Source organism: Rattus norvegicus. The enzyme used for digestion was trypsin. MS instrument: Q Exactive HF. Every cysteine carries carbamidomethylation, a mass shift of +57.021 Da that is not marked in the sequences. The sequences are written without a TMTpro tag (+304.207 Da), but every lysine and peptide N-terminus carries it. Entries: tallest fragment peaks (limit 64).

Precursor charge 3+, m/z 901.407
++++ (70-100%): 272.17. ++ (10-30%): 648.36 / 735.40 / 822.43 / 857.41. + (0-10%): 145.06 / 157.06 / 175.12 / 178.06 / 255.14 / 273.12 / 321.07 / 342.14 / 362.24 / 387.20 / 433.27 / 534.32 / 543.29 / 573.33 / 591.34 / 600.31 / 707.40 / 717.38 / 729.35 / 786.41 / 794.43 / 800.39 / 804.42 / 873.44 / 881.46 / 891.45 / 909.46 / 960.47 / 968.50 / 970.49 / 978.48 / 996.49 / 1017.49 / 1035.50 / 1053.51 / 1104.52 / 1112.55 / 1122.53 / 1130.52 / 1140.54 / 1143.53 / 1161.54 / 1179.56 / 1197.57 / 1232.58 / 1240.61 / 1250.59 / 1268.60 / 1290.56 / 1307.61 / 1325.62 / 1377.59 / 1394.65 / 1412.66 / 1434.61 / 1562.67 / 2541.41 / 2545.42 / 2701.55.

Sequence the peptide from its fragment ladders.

The precursor ion at m/z 901.407 carries charge 3+, so its neutral mass is 2701.199 Da.

y ladder, read from the C-terminal end, beginning with water plus a proton (19.018):
y1 175.12: +156.10 = R
y2 272.17: +97.05 = P
y3 387.20: +115.03 = D
y? 543.29: +156.09 = tentatively R, or G + V, order unknown
y? 600.31: +57.02 = G
y? 729.35: +129.04 = E
y? 800.39: +71.04 = A
y? 857.41: +57.02 = G
y? 970.49: +113.08 = L/I
y? 1130.52: +160.03 = C(+57.02)
y? 1290.56: +160.04 = C(+57.02)
y? 1377.59: +87.03 = S
y? 1434.61: +57.02 = G
y? 1562.67: +128.06 = tentatively Q, or A + G, order unknown
Subtracting the last y ion from MH+: 1139.54 = a gap, left open

b ions, from the N-terminus, starting at a proton (1.007):
b1 362.24: +361.23 = G with the terminal +304.21
b2 433.27: +71.03 = A
b3 534.32: +101.05 = T
b4 591.34: +57.02 = G
b5 648.36: +57.02 = G
b6 735.40: +87.04 = S
b7 822.43: +87.03 = S
b8 909.46: +87.03 = S
b9 996.49: +87.03 = S
b10 1053.51: +57.02 = G
b11 1140.54: +87.03 = S
b12 1197.57: +57.03 = G
b13 1268.60: +71.03 = A
b14 1325.62: +57.02 = G
b15 1412.66: +87.04 = S

Sequence with mass gaps: GATGGSSSSGSGAGSCCLGAEG<gap 156.09>DPR. L = Leu or Ile.

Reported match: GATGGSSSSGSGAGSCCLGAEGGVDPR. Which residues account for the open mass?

Gap 156.09 -> GV (156.090)
Peptide mass: 2701.199 Da (calculated).

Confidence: 99%
Fragment assignments:
| m/z | ion |
|---|---|
| 145.06 | internal GS |
| 175.12 | y1 |
| 255.14 | y2-NH3 |
| 272.17 | y2 |
| 273.12 | internal GSGA |
| 321.07 | internal CC |
| 362.24 | b1 |
| 387.20 | y3 |
| 433.27 | b2 |
| 534.32 | b3 |
| 543.29 | y5 |
| 573.33 | b4-H2O |
| 591.34 | b4 |
| 600.31 | y6 |
| 648.36 | b5 |
| 707.40 | a6 |
| 717.38 | b6-H2O |
| 729.35 | y7 |
| 735.40 | b6 |
| 794.43 | a7 |
| 800.39 | y8 |
| 804.42 | b7-H2O |
| 822.43 | b7 |
| 857.41 | y9 |
| 881.46 | a8 |
| 891.45 | b8-H2O |
| 909.46 | b8 |
| 968.50 | a9 |
| 970.49 | y10 |
| 978.48 | b9-H2O |
| 996.49 | b9 |
| 1035.50 | b10-H2O |
| 1053.51 | b10 |
| 1112.55 | a11 |
| 1122.53 | b11-H2O |
| 1130.52 | y11 |
| 1140.54 | b11 |
| 1179.56 | b12-H2O |
| 1197.57 | b12 |
| 1240.61 | a13 |
| 1250.59 | b13-H2O |
| 1268.60 | b13 |
| 1290.56 | y12 |
| 1307.61 | b14-H2O |
| 1325.62 | b14 |
| 1377.59 | y13 |
| 1394.65 | b15-H2O |
| 1412.66 | b15 |
| 1434.61 | y14 |
| 1562.67 | y16 |